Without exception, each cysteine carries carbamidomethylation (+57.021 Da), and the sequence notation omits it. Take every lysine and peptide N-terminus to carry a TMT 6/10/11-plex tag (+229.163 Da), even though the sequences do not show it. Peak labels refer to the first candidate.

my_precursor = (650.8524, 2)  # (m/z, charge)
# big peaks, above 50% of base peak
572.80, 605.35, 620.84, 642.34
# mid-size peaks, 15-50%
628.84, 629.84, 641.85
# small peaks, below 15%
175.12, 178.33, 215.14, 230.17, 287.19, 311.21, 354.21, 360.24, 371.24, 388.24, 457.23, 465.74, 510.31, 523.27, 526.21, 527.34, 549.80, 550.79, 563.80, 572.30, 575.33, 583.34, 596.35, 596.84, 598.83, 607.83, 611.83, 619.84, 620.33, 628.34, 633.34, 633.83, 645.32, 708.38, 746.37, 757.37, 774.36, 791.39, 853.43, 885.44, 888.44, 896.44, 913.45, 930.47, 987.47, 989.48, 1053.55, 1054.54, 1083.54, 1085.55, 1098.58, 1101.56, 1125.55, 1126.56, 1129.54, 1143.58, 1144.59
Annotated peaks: 175.12 [y1+ +R], 371.24 [y3+ +PV], 527.34 [y4+ +R], 457.23 [y7++ +PCE], 287.19 [b1+ +G], 388.24 [b2+ +T], 645.32 [b4+ +PC], 774.36 [b5+ +E], 930.47 [b6+ +R], 465.74 [b6++], 563.80 [b8++ +PV], 354.21 [y3-NH3+], 510.31 [y4-NH3+], 896.44 [y7-NH3+], 360.24 [a2+], 746.37 [a5+], 641.85 [precursor-H2O++], 642.34 [precursor-NH3++], 230.17 [intact tag]
Matches:
- GTPCERPVR | 99%
Modified residues: only the fixed ones | Precursor error: -1.4 ppm | Backbone bonds with an ion: 6 of 8 | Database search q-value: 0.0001 | Protein: Choline-phosphate cytidylyltransferase A (PCYT1A, P49585) | Residues: 70-78 | Organism: Homo sapiens | Neutral mass: 1299.690 Da | Order not fixed by the main ion series: P3-C4, P7-V8

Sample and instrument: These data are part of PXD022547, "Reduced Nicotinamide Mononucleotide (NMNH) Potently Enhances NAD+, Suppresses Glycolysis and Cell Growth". The sample was taken from Homo sapiens. Sample details: material: cultured cells. Protease used: trypsin. Instrument: Orbitrap Fusion Lumos, HCD.